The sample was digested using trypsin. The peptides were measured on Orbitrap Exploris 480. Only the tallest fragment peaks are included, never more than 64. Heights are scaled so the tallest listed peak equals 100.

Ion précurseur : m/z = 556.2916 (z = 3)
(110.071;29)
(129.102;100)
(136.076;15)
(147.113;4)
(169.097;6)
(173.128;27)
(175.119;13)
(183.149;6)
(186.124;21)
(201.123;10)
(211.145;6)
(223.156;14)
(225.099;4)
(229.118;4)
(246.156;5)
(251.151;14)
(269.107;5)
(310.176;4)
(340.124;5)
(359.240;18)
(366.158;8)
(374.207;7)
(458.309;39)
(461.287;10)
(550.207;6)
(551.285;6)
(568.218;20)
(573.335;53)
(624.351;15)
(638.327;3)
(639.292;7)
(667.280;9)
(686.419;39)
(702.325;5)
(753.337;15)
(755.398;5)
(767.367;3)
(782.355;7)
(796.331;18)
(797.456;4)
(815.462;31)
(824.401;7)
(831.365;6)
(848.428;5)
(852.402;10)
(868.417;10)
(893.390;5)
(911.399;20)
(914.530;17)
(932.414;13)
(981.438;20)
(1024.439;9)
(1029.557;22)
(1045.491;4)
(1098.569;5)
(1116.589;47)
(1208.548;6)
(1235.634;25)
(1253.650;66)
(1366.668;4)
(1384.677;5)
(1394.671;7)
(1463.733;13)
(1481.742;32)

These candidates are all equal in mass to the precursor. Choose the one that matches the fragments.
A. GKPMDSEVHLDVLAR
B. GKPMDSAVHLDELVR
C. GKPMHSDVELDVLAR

Best fit: C
b and y ions matched: 11 for A, 5 for B and 17 for C.

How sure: 0.99
Peak annotations:
- 110.07: H immonium
- 169.10: b2-NH3
- 175.12: y1
- 186.12: b2
- 201.12: internal-VE-CO
- 225.10: internal-HS
- 229.12: internal-VE
- 246.16: y2
- 269.11: internal-MH
- 340.12: internal-HSD
- 359.24: y3
- 366.16: internal-PMH
- 458.31: y4
- 568.22: internal-PMHSD
- 573.34: y5
- 686.42: y6
- 753.34: b7
- 797.46: y7-H2O
- 815.46: y7
- 852.40: b8
- 914.53: y8
- 981.44: b9
- 1029.56: y9
- 1098.57: y10-H2O
- 1116.59: y10
- 1235.63: y11-H2O
- 1253.65: y11
- 1366.67: y12-H2O
- 1384.68: y12
- 1463.73: y13-H2O
- 1481.74: y13
Another precursor seems to contribute: HIPIYITEDM[+15.9949]VGHK, 3+, precursor 556.95. Ions: y1 147.11, b2 251.15, b4 461.29, b5 624.35, y6 702.33, y7 831.37, y8 932.41, y9 1045.49